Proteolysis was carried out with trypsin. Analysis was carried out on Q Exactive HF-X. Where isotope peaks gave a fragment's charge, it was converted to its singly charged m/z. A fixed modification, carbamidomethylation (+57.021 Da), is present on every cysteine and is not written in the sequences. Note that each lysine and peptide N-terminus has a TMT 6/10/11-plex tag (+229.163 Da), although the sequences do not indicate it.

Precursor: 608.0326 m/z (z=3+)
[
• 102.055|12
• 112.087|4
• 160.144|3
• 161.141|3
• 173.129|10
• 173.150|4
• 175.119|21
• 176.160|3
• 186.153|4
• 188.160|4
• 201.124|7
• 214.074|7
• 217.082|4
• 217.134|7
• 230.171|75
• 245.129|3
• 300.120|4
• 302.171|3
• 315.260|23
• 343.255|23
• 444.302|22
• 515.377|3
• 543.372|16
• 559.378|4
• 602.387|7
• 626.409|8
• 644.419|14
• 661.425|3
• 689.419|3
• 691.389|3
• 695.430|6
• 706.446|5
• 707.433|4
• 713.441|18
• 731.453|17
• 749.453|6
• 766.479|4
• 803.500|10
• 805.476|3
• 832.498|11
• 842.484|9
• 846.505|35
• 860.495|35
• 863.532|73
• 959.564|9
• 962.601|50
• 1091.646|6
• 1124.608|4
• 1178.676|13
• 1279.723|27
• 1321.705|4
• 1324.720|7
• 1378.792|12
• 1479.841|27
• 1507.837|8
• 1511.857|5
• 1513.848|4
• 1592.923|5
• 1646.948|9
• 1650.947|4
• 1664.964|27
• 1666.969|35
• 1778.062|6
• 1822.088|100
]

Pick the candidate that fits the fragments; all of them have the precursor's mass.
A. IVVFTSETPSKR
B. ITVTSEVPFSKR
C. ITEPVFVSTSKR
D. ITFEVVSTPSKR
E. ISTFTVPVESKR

B, that is, ITVTSEVPFSKR. Matched b and y ions stand at 3 for A, 16 for B, 5 for C, 5 for D and 3 for E.

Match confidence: 99%
Peaks accounted for: 102.055 [immonium E]; 112.087 [immonium R-NH3]; 173.129 [int(TV-CO)]; 175.119 [y1]; 201.124 [int(TV)]; 217.082 [int(SE)]; 217.134 [int(PF-CO)]; 230.171 [cleaved tag]; 245.129 [int(PF)]; 302.171 [int(TVT)]; 315.260 [a1]; 343.255 [b1]; 444.302 [b2]; 515.377 [a3]; 543.372 [b3]; 602.387 [y3-NH3]; 626.409 [b4-H2O]; 644.419 [b4]; 689.419 [int(PFSK)]; 713.441 [b5-H2O]; 731.453 [b5]; 749.453 [y4-NH3]; 766.479 [y4]; 832.498 [a6]; 842.484 [b6-H2O]; 846.505 [y5-NH3]; 860.495 [b6]; 863.532 [y5]; 959.564 [b7]; 962.601 [y6]; 1091.646 [y7]; 1178.676 [y8]; 1279.723 [y9]; 1378.792 [y10]; 1479.841 [y11]; 1822.088 [precursor]